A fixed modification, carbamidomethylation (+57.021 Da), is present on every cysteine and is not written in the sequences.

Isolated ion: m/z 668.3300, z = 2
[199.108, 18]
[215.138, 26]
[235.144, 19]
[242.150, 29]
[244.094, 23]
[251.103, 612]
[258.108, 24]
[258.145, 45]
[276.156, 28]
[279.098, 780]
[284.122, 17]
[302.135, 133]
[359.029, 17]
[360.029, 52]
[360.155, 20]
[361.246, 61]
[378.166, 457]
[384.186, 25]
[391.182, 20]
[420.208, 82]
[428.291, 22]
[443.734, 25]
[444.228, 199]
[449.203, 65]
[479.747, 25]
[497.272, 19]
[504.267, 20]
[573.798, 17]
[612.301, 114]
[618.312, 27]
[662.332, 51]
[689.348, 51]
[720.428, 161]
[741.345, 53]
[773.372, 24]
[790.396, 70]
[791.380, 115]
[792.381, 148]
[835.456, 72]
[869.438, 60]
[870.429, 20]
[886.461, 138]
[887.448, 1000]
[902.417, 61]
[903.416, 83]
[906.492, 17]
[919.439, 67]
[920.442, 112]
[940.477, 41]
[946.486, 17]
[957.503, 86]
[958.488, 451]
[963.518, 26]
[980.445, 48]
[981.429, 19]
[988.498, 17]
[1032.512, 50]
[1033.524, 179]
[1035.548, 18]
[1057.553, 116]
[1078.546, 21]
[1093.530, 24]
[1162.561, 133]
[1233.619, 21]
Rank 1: DYVAPTANLDQ(deam)K
Estimated confidence: 99%
Modifications: deamidation on Q11; Formula: C58H90N14O22; Error: +7.5 ppm; Explained intensity: 65%; Backbone bonds with an ion: 9 of 11; From protein: Staphylococcal nuclease domain-containing protein 1 (SND1, Q7KZF4); Location: 328-339; Taxon: Homo sapiens; Precursor neutral mass: 1334.645 Da
Matched peaks:
199.11	int(PT)
251.10	a2
258.15	y2-H2O
276.16	y2
279.10	b2
360.16	b3-H2O
378.17	b3
384.19	int(PTAN)
391.18	y3
444.23	y8²⁺
449.20	b4
479.75	y9²⁺
497.27	int(PTANL)
504.27	y4
612.30	int(PTANLD)
618.31	y5
689.35	y6
773.37	y7-NH3
790.40	y7
869.44	y8-H2O
870.43	y8-NH3
887.45	y8
940.48	y9-H2O
958.49	y9
1057.55	y10
Apparently also in the isolation window: TAELQEELSGEK (2+), giving b3 302.14, y4 420.21, y6 662.33, y7 791.38, y8 919.44

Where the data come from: This one is from Homo sapiens. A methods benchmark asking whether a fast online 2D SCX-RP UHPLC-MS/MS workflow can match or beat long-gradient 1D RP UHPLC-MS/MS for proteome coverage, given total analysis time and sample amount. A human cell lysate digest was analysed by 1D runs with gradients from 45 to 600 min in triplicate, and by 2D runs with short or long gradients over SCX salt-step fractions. Peptides were generated by digestion with trypsin. Peptides were fragmented with HCD.